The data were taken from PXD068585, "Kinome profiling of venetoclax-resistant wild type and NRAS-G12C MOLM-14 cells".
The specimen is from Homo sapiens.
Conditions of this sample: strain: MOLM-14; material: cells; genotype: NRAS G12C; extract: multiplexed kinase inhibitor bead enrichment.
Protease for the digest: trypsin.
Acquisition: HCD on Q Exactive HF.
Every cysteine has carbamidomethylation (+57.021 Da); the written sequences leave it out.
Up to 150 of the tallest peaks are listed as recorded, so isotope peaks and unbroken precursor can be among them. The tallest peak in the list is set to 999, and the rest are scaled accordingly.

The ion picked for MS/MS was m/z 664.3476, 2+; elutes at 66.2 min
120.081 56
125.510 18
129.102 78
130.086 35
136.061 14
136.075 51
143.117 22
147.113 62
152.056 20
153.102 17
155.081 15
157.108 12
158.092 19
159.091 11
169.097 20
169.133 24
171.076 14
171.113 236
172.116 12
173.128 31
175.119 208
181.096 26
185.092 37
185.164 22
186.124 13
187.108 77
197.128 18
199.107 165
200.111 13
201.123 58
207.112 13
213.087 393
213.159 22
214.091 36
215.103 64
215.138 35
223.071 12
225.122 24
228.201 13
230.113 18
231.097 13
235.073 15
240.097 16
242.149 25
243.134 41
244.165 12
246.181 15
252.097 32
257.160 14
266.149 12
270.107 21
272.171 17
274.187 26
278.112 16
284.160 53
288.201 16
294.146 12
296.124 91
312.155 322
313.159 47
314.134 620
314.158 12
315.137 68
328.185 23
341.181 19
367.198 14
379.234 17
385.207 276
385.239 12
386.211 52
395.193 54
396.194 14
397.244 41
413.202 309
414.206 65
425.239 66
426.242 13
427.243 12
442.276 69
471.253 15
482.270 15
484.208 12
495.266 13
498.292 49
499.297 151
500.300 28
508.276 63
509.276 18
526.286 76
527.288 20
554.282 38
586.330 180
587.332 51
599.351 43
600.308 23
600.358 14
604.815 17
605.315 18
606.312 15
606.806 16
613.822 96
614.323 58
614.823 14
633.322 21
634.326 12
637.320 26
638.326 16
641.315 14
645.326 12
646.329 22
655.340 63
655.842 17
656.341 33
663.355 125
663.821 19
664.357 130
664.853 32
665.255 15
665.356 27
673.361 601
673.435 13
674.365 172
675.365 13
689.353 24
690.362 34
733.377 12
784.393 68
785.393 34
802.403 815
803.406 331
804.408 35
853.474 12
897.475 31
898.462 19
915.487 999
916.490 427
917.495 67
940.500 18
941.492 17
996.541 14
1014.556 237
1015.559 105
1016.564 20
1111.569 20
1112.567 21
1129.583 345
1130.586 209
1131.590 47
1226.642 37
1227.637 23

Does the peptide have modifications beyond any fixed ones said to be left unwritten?
No, none.

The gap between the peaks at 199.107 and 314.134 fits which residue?
That is a gap of 115.027, so it matches aspartate (D) (residue mass 115.027).

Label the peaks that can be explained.
175.119: y_1 +R; 274.187: y_2 +V; 442.276: y_4 +PA; 499.297: y_5 +G; 586.330: y_6 +S; 673.361: y_7 +S; 802.403: y_8 +E; 915.487: y_9 +L; 1014.556: y_10 +V; 1129.583: y_11 +D; 1226.642: y_12 +P; 613.822: y_12^2+; 199.107: b_2 +TP; 314.134: b_3 +D; 413.202: b_4 +V; 526.286: b_5 +L; 157.108: y_1-H2O; 158.092: y_1-NH3; 257.160: y_2-NH3; 482.270: y_5-NH3; 784.393: y_8-H2O; 897.475: y_9-H2O; 898.462: y_9-NH3; 996.541: y_10-H2O; 1111.569: y_11-H2O; 604.815: y_12-H2O^2+; 181.096: b_2-H2O; 296.124: b_3-H2O; 395.193: b_4-H2O; 508.276: b_5-H2O; 637.320: b_6-H2O; 171.113: a_2; 385.207: a_4; 498.292: a_5; 155.081: GP internal; 169.097: PA internal; 185.092: PD-CO internal; 185.164: VL-CO internal; 187.108: DV-CO internal; 213.087: PD internal; 213.159: VL internal; 215.103: DV internal; 215.138: LE-CO internal; 225.122: LE-H2O internal; 243.134: LE internal; 312.155: PDV internal; 328.185: DVL internal; 425.239: PDVL internal; 554.282: PDVLE internal; 641.315: PDVLES internal; 172.116: a_2 13C; 200.111: b_2 13C; 214.091: PD internal 13C; 313.159: PDV internal 13C; 315.137: b_3 13C; 386.211: a_4 13C; 396.194: b_4-H2O 13C; 414.206: b_4 13C; 426.242: PDVL internal 13C; 500.300: y_5 13C; 509.276: b_5-H2O 13C; 527.288: b_5 13C; 587.332: y_6 13C; 605.315: y_12-H2O^2+ 13C; 614.323: y_12^2+ 13C; 614.823: y_12^2+ 13C2; 638.326: b_6-H2O 13C; 674.365: y_7 13C; 675.365: y_7 13C2; 785.393: y_8-H2O 13C; 803.406: y_8 13C; 804.408: y_8 13C2; 916.490: y_9 13C; 917.495: y_9 13C2; 1015.559: y_10 13C; 1016.564: y_10 13C2; 1112.567: y_11-H2O 13C; 1130.586: y_11 13C; 1131.590: y_11 13C2; 1227.637: y_12 13C

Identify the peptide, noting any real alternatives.
TPDVLESSGPAVR - almost certain, 99%

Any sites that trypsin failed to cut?
The peptide contains none.

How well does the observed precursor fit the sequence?
The calculated value is m/z 664.3462, and the resulting error is +2.0 ppm.

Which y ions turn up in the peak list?
y1, y2, y4, y5, y6, y7, y8, y9, y10, y11 and y12.

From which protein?
Ribosomal protein S6 kinase alpha-4 (RPS6KA4, O75676), residues 687 to 699.